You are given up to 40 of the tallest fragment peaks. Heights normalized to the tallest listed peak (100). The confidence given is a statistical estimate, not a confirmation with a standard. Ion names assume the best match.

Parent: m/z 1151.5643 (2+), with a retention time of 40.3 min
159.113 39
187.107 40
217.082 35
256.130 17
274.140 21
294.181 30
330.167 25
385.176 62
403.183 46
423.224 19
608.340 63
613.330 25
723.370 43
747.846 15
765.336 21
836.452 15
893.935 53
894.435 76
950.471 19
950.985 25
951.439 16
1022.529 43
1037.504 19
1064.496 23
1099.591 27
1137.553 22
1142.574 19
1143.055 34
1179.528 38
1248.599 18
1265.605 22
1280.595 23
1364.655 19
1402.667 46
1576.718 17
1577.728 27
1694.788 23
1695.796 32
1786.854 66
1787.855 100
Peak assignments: no ion series assigned
Match: none found
Observed mass: 2301.114 Da

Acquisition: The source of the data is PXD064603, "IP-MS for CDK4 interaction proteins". The sample analysed here came from Homo sapiens. Recorded for this sample: strain: HEK-293T; material: cells; genotype: Flag-CDK4 overexpression; treatment: anti-Flag immunoprecipitation; time: 48 h after transfection; extract: Flag M2-agarose pull-down, SDS-PAGE. Proteins were subjected to digestion with trypsin. The spectra come from Orbitrap Fusion Lumos, and fragmentation was by HCD.